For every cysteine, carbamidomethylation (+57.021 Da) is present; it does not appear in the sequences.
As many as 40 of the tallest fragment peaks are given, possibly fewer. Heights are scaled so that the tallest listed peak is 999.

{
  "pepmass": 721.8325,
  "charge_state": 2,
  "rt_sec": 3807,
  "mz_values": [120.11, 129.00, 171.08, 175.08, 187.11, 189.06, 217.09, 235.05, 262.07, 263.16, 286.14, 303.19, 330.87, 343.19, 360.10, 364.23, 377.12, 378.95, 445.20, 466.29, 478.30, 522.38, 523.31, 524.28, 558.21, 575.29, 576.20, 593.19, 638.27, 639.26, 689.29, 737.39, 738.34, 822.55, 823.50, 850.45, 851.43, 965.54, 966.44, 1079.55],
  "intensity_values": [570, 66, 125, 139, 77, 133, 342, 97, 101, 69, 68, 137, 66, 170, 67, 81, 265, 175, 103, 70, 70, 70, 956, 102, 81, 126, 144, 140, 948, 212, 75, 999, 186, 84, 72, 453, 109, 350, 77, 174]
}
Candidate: TDFNDLVDGYQR - 0.99
Modified residues: none | Bonds covered: 10 of 11 | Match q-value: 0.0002
Peak assignments:
- 737.39: y6
- 523.31: y4
- 638.27: y5
- 120.11: F immonium
- 850.45: y7
- 965.54: y8
- 217.09: b2
- 639.26: y5 M+1
- 738.34: y6 M+1
- 1079.55: y9
- 576.20: b5-NH3
- 593.19: b5
- 175.08: y1
- 303.19: y2
- 189.06: a2
- 575.29: b5-H2O
- 851.43: y7 M+1
- 524.28: y4 M+1
- 364.23: b3
- 966.44: y8 M+1
- 689.29: b6-NH3
- 478.30: b4
- 466.29: y3
- 286.14: y2-NH3
- 360.10: y6-H2O²⁺

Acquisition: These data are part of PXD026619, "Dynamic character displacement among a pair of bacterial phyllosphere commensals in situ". Species in the dataset: Rhizobium sp. Leaf68 and Sphingomonas sp. Leaf257. enzyme=trypsin. Recorded with HCD fragmentation (instrument: Orbitrap Fusion). Fragments were measured at unit resolution, so match them within 0.5 m/z.